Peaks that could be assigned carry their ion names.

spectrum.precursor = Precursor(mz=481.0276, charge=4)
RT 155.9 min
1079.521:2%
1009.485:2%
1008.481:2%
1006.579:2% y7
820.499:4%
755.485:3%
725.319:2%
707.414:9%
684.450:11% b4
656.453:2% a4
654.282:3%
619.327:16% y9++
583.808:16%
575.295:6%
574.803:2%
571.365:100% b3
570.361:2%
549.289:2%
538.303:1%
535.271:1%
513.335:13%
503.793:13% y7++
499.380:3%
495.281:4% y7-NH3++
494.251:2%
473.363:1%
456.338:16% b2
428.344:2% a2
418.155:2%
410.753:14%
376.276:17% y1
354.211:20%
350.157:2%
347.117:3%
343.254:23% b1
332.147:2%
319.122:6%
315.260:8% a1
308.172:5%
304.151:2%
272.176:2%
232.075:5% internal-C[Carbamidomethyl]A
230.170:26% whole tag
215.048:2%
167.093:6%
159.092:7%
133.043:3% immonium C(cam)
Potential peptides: {"[TMT6plex]-LLDIC[Carbamidomethyl]AAM[Oxidation]GLLEK[TMT6plex]": 0.95}
Mods: a TMT 6/10/11-plex tag on the N-terminus, carbamidomethylation on C5, oxidation on M8 and a TMT 6/10/11-plex tag on K13
Calculated monoisotopic mass: 1920.0830 Da
Precursor error: -0.9 ppm
Matched intensity: 62%
Backbone bonds with an ion: 6 of 12
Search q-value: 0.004
From protein: Probable bifunctional dTTP/UTP pyrophosphatase/methyltransferase protein (ASMTL, O95671)
Residues: 338-350
Observed mass: 1920.081 Da
Order taken from the database: C5-A6, A7-E12

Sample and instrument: The specimen is from Homo sapiens. Recorded for this sample: material: lung tissue; clinical group: never-smoker lung adenocarcinoma without EGFR or ALK alteration; extract: tryptic peptides, high-pH reversed-phase fraction, global proteome; fraction: 3. Digestion: trypsin. Recorded with HCD fragmentation (instrument: Q Exactive).